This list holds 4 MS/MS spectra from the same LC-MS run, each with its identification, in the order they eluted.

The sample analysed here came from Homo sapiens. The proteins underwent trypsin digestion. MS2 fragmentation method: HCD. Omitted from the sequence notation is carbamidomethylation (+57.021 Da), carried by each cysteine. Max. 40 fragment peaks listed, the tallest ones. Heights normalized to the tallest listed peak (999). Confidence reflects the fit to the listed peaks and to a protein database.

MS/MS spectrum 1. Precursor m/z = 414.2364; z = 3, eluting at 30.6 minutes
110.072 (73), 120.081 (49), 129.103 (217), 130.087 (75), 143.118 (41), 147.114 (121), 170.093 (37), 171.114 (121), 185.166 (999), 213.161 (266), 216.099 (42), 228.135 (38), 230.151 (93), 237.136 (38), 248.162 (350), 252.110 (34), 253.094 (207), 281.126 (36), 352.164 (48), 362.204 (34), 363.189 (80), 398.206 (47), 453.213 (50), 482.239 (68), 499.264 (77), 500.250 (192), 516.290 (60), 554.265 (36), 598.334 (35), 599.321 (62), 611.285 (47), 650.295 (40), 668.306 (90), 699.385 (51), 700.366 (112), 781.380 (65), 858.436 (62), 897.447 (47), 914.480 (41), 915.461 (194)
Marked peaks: [(110.072, "imm H"), (129.103, "y1-H2O"), (130.087, "y1-NH3"), (143.118, "int(LG-CO)"), (147.114, "y1"), (171.114, "int(LG)"), (185.166, "a2"), (213.161, "b2"), (216.099, "int(GGT)"), (228.135, "int(LGG)"), (230.151, "y2-H2O"), (237.136, "int(VH)"), (248.162, "y2"), (253.094, "int(HN[+0.9840])"), (352.164, "int(VHN[+0.9840])"), (363.189, "y3"), (453.213, "int(TVHN[+0.9840])"), (482.239, "y4-H2O"), (500.250, "y4"), (599.321, "y5"), (700.366, "y6"), (858.436, "y8"), (897.447, "y9-H2O"), (915.461, "y9")]
Best match: IVLGGTTVHN[+0.9840]TK (0.99)
Chemical formula: C54H93N15O18 | Organism: Homo sapiens

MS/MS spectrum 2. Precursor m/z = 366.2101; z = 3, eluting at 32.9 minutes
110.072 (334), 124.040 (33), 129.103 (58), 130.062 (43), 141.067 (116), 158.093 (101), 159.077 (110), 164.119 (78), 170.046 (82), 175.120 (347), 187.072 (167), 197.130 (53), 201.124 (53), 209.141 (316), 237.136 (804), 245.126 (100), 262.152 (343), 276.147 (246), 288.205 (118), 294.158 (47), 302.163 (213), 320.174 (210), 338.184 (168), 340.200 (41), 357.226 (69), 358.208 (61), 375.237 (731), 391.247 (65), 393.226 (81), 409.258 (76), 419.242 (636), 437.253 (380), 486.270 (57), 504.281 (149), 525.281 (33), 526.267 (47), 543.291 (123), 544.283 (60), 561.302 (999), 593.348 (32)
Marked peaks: [(110.072, "imm H"), (158.093, "y1-NH3"), (159.077, "int(GE-CO)"), (175.120, "y1"), (187.072, "int(GE)"), (201.124, "int(VT)"), (209.141, "a2"), (237.136, "b2"), (245.126, "y2-NH3"), (262.152, "y2"), (320.174, "b3-H2O"), (338.184, "b3"), (357.226, "y3-H2O"), (358.208, "y3-NH3"), (375.237, "y3"), (409.258, "a4"), (419.242, "b4-H2O"), (437.253, "b4"), (486.270, "y4-H2O"), (504.281, "y4"), (543.291, "y5-H2O"), (561.302, "y5"), (593.348, "b6")]
Best match: HVTVVGELSR (0.99)
Chemical formula: C47H81N15O15 | Organism: Homo sapiens

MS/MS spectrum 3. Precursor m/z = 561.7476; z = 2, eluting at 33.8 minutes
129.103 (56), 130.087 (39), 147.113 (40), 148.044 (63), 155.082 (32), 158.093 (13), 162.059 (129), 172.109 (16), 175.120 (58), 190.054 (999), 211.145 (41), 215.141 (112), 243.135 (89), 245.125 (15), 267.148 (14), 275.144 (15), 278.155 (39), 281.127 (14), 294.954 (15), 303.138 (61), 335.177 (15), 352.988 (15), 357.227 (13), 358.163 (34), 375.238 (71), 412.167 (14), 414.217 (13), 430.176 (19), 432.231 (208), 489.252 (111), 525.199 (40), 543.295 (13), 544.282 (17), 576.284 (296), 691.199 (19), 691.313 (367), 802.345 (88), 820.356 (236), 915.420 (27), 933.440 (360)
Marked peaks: [(129.103, "y1-H2O"), (130.087, "y1-NH3"), (147.113, "y1"), (155.082, "int(GP)"), (162.059, "a1"), (190.054, "b1"), (215.141, "int(IE-CO)"), (243.135, "int(IE)"), (275.144, "a2"), (278.155, "y2"), (303.138, "b2"), (335.177, "y3"), (358.163, "int(IED)"), (414.217, "y4-H2O"), (432.231, "y4"), (489.252, "y5"), (576.284, "y6"), (691.313, "y7"), (802.345, "y8-H2O"), (820.356, "y8"), (933.440, "y9")]
Best match: [+42.0106]-M[+15.9949]IEDSGPGMK (0.99)
Chemical formula: C45H75N11O18S2 | Organism: Homo sapiens

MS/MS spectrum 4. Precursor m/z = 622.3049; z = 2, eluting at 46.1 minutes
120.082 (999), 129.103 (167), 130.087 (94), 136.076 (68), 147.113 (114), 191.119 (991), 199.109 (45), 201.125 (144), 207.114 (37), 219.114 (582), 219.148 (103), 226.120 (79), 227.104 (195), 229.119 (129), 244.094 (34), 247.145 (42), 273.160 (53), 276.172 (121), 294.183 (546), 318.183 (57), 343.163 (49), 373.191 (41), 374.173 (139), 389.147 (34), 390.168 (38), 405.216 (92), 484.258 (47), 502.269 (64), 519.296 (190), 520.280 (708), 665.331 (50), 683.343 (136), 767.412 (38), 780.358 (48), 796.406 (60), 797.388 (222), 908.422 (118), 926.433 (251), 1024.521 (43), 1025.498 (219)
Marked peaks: [(120.082, "imm F"), (129.103, "y1-H2O"), (130.087, "y1-NH3"), (136.076, "imm Y"), (147.113, "y1"), (191.119, "a2"), (199.109, "int(PQ[+0.9840]-CO)"), (201.125, "int(VE-CO)"), (219.114, "b2"), (227.104, "int(PQ[+0.9840])"), (229.119, "int(VE)"), (244.094, "int(EN)"), (247.145, "int(FV)"), (276.172, "y2-H2O"), (294.183, "y2"), (318.183, "b3"), (343.163, "int(VEN)"), (374.173, "int(PQ[+0.9840]F)"), (390.168, "int(YPQ[+0.9840])"), (405.216, "y3-H2O"), (502.269, "y4-H2O"), (520.280, "y4"), (683.343, "y5"), (780.358, "y6-NH3"), (797.388, "y6"), (908.422, "y7-H2O"), (926.433, "y7"), (1025.498, "y8")]
Best match: AFVENYPQ[+0.9840]FK (0.99)
Chemical formula: C60H82N12O17 | Organism: Homo sapiens